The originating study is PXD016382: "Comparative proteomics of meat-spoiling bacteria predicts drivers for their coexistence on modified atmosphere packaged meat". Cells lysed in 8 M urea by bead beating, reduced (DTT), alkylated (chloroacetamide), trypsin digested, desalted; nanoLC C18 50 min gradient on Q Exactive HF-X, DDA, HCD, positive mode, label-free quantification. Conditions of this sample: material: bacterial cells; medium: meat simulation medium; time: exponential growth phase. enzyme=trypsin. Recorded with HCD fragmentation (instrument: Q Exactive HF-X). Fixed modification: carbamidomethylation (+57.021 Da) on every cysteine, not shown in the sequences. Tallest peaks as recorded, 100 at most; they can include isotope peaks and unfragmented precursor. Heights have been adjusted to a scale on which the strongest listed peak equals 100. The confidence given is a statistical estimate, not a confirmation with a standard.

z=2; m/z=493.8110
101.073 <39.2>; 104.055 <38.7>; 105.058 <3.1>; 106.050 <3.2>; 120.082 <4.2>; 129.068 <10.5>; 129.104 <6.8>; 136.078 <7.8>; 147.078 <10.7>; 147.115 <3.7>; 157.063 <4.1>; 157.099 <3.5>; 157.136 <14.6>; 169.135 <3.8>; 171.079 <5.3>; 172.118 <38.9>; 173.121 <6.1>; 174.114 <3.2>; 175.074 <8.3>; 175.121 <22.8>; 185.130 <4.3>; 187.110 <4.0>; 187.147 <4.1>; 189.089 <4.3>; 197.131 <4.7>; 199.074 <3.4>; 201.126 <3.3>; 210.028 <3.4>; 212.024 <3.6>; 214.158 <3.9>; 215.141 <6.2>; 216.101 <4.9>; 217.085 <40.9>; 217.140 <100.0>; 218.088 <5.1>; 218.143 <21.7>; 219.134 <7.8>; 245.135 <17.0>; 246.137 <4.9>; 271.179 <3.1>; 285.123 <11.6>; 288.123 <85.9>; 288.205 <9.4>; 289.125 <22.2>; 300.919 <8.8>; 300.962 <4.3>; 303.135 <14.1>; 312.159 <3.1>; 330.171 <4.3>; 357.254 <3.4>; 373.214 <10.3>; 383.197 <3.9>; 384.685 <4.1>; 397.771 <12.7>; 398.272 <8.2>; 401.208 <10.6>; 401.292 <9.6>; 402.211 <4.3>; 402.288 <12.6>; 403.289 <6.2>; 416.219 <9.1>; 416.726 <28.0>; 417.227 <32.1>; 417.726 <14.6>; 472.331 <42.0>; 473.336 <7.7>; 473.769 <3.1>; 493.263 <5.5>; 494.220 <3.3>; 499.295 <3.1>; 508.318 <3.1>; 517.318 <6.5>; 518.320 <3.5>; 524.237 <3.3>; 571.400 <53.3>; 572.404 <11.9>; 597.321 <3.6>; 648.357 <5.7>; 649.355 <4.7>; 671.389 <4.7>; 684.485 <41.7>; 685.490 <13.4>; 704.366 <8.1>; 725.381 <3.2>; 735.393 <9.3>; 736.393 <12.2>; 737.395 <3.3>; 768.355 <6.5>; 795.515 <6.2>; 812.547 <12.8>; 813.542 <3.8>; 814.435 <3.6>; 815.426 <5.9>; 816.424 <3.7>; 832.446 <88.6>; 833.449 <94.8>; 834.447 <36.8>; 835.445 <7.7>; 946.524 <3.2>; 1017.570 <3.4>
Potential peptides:
1. SSQLVAIIR 0.99
Modifications: none | Formula: C43H79N13O13 | Calculated mass: 985.5920 Da | Precursor mass error: +15.6 ppm | Explained intensity: 24% | Bonds covered: 7 of 8 | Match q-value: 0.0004 | Species: Carnobacterium divergens | Measured neutral mass: 985.607 Da | Stretches of unproven order: none
Explained peaks: Imm-Q 101.073; a2 147.078; b2-H2O 157.063; b2 175.074; y1 175.121; y2-NH3 271.179; b3-H2O 285.123; y2 288.205; b3 303.135; y3 401.292; b4 416.219; y4 472.331; y4 13C 473.336; y5 571.400; y5 13C 572.404; y6 684.485; y6 13C 685.490; y7-NH3 795.515; y7 812.547
Another precursor seems to contribute: MLTDAIPSMDKVR (3+, m/z 492.93): b2 245.135; y3 402.288; y4 517.318; y5 648.357; y6 735.393; y7 832.446